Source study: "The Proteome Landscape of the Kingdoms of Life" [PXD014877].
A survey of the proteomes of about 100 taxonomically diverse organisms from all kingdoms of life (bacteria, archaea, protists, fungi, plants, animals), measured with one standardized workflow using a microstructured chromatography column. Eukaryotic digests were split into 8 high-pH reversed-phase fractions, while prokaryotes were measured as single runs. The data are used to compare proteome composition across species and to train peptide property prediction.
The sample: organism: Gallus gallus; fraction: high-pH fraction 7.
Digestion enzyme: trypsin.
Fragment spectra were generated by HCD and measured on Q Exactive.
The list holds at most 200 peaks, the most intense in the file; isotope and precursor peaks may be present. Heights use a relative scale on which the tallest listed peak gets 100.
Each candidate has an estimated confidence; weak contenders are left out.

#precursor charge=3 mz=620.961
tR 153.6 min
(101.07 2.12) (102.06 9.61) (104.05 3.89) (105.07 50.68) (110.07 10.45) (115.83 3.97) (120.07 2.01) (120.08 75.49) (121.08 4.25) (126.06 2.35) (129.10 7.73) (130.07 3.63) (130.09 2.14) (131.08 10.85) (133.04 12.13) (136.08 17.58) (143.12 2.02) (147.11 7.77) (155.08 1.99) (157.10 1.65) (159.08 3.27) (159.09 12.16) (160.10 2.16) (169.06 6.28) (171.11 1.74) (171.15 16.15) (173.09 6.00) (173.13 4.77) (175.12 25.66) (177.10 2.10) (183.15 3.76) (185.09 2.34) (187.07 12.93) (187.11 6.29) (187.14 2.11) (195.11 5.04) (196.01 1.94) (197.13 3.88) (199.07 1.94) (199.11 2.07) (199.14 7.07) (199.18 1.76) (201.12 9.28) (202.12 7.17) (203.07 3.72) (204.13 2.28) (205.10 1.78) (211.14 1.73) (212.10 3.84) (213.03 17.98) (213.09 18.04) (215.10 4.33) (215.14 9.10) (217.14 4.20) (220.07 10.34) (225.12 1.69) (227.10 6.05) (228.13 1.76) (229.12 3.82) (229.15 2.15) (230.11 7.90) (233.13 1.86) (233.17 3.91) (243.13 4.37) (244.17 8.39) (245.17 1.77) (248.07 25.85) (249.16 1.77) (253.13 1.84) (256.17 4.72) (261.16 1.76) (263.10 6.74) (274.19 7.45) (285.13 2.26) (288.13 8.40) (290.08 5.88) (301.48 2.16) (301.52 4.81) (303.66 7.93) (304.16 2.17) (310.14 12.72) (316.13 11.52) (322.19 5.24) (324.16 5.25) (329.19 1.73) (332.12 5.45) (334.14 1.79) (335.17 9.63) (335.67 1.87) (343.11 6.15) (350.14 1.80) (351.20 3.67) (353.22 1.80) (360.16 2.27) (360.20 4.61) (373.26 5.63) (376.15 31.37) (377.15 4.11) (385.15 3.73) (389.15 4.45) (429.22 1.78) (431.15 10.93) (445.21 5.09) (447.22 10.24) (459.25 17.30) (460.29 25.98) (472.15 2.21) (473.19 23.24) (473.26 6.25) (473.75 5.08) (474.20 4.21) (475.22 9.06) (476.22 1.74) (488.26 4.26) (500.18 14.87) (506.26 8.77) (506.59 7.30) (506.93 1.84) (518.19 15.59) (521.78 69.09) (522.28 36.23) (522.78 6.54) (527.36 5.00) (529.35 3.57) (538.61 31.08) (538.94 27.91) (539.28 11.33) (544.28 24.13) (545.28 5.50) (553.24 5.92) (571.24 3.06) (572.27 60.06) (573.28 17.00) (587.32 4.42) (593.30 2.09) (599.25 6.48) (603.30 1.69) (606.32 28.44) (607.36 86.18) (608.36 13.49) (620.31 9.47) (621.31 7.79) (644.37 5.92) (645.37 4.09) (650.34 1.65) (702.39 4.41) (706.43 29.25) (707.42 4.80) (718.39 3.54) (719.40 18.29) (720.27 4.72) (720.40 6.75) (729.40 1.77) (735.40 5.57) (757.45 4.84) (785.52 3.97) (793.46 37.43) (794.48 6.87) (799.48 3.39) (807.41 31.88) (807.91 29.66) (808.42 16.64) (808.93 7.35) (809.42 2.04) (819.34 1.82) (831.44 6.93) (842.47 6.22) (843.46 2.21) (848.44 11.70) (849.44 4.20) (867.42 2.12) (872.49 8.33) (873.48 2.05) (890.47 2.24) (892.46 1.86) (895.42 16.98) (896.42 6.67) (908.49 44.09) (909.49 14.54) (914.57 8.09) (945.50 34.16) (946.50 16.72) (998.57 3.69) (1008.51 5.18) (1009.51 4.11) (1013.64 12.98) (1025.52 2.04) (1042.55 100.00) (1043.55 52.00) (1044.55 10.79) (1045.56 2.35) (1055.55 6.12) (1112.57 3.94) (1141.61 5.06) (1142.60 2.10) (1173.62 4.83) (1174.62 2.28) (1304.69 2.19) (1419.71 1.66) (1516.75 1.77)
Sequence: SC(+57.02)PPDYVPPEIFHFR
Est. probability: 99%
PTMs: carbamidomethylation on C2
Calculated mass: 1859.8665 Da
Backbone bonds with an ion: 13 of 14
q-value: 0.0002
Organism: Gallus gallus
Neutral mass: 1859.861 Da
Ions assigned: 175.12 -> y1, 322.19 -> y2, 459.25 -> y3, 606.32 -> y4, 303.66 -> y4²⁺, 719.40 -> y5, 360.20 -> y5²⁺, 848.44 -> y6, 945.50 -> y7, 1042.55 -> y8, 521.78 -> y8²⁺, 1141.61 -> y9, 1304.69 -> y10, 1419.71 -> y11, 1516.75 -> y12, 506.26 -> y12³⁺, 807.41 -> y13²⁺, 538.61 -> y13³⁺, 248.07 -> b2, 720.27 -> b6, 819.34 -> b7, 1025.52 -> y8-NH3, 220.07 -> a2, 310.14 -> internal PPD, 324.16 -> internal PPE, 376.15 -> internal PDY, 475.22 -> internal PDYV, 545.28 -> internal IFHF, 572.27 -> internal PPDYV, 102.06 -> imm. E, 110.07 -> imm. H, 120.08 -> imm. F, 133.04 -> imm. C(cam), 136.08 -> imm. Y, 121.08 -> imm. F 13C, 304.16 -> y4²⁺ 13C, 377.15 -> internal PDY 13C, 476.22 -> internal PDYV 13C, 506.59 -> y12³⁺ 13C, 506.93 -> y12³⁺ 13C2, 522.28 -> y8²⁺ 13C, 522.78 -> y8²⁺ 13C2, 538.94 -> y13³⁺ 13C, 539.28 -> y13³⁺ 13C2, 573.28 -> internal PPDYV 13C, 720.40 -> y5 13C, 807.91 -> y13²⁺ 13C, 808.42 -> y13²⁺ 13C2, 849.44 -> y6 13C, 946.50 -> y7 13C, 1043.55 -> y8 13C, 1044.55 -> y8 13C2, 1045.56 -> y8 13C3